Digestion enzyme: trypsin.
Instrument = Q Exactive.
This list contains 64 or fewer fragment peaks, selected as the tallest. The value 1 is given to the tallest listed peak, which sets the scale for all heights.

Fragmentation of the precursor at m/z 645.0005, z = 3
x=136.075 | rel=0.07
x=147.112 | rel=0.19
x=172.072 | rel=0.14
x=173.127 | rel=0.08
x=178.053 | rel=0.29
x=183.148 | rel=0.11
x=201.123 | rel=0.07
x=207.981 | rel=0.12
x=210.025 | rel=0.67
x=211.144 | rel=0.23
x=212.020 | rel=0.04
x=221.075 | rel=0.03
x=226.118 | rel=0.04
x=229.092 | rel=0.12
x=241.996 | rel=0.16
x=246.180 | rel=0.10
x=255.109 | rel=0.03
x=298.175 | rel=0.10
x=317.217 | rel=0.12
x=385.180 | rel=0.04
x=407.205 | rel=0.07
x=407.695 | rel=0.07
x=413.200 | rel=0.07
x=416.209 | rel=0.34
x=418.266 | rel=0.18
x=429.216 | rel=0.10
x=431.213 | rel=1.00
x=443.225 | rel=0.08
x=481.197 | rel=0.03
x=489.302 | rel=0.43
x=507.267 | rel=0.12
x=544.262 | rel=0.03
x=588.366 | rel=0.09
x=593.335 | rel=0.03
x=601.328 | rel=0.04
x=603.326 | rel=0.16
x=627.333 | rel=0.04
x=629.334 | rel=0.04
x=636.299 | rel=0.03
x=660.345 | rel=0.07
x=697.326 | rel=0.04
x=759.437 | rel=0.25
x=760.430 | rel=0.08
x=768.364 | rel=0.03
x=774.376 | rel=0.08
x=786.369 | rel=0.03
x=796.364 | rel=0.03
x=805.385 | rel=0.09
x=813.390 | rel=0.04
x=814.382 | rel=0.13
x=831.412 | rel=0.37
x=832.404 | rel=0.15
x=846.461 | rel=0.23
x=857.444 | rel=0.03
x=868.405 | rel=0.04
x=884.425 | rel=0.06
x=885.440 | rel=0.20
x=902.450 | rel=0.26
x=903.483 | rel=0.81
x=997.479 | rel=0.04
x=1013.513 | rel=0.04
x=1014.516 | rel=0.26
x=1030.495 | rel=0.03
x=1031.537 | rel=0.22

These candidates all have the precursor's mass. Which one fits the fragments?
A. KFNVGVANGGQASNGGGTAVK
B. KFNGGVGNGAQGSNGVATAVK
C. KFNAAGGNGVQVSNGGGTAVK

It's B: KFNGGVGNGAQGSNGVATAVK. Compare the matched b and y ions: 4 for A, 18 for B and 4 for C.

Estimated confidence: 0.99
Fragment ions: 903.48 y10; 489.30 y5; 831.41 b9; 416.21 b9++; 1014.52 y11-NH3; 902.45 b10; 759.44 y8; 846.46 y9; 1031.54 y11; 885.44 b20-NH3++; 147.11 y1; 418.27 y4; 603.33 b6; 172.07 int(NG); 814.38 b9-NH3; 317.22 y3; 507.27 y11-H2O++; 229.09 int(NGG); 246.18 y2; 429.22 b4-H2O; 588.37 y6; 774.38 b8; 407.70 b9-NH3++; 201.12 y4-NH3++; 660.35 b7; 407.21 b9-H2O++; 884.43 b10-H2O; 813.39 b9-H2O; 636.30 b14-NH3++; 544.26 b12++; 1030.50 b11